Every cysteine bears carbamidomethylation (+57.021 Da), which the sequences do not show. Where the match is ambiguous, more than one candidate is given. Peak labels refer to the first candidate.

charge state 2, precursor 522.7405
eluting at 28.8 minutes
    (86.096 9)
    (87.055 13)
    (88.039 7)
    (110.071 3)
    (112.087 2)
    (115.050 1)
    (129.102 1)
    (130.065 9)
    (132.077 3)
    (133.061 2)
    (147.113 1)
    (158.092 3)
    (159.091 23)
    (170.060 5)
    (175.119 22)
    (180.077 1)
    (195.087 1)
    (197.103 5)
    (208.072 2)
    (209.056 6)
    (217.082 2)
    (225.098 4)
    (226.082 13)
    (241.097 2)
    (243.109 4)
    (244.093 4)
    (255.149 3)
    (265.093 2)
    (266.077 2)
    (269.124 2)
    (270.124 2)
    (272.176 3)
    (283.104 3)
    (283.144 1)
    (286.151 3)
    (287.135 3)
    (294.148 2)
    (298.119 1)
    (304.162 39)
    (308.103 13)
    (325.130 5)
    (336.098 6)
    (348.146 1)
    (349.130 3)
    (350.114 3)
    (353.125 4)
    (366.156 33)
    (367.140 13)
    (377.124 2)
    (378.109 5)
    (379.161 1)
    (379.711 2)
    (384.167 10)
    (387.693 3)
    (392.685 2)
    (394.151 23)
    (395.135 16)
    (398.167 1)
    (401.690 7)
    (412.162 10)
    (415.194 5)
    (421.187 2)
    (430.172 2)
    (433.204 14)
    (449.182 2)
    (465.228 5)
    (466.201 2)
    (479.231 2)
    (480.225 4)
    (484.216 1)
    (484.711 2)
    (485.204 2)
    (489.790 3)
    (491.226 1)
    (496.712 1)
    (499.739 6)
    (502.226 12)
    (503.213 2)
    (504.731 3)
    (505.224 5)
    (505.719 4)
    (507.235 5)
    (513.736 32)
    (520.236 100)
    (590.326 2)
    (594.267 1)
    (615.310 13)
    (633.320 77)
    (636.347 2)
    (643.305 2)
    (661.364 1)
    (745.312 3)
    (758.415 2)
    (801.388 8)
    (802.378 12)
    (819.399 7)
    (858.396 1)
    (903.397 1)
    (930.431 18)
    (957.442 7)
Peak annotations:
| m/z | ion |
|---|---|
| 175.119 | y1 +R |
| 304.162 | y2 +E |
| 433.204 | y3 +E |
| 520.236 | y4 +S |
| 633.320 | y5 +L |
| 819.399 | y6 +W |
| 226.082 | b2 +N(-nh3)Q |
| 412.162 | b3 +W |
| 158.092 | y1-NH3 |
| 286.151 | y2-H2O |
| 287.135 | y2-NH3 |
| 415.194 | y3-H2O |
| 502.226 | y4-H2O |
| 503.213 | y4-NH3 |
| 615.310 | y5-H2O |
| 801.388 | y6-H2O |
| 802.378 | y6-NH3 |
| 401.690 | y6-NH3^2 |
| 930.431 | y7-NH3 |
| 465.228 | y7-H2O^2 |
| 208.072 | b2-H2O |
| 209.056 | b2-NH3 |
| 394.151 | b3-H2O |
| 395.135 | b3-NH3 |
| 507.235 | b4-H2O |
| 594.267 | b5-H2O |
| 384.167 | a3 |
| 513.736 | prec-H2O^2 |
| 217.082 | internal SE |
| 86.096 | immonium L/I |
| 112.087 | immonium R-NH3 |
| 159.091 | immonium W |
Top candidate: N(-nh3)QWLSEER
Certainty: 0.60
Alternatives: NQ(-nh3)WLSEER 0.15; other 0.25
Precursor neutral mass: 1043.466 Da

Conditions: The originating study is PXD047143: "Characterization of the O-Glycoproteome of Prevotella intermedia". The sample originates from Prevotella intermedia ATCC 25611 = DSM 20706. The sample: strain: ATCC 25611. Digestion was done with trypsin. Instrument: Orbitrap Fusion Lumos.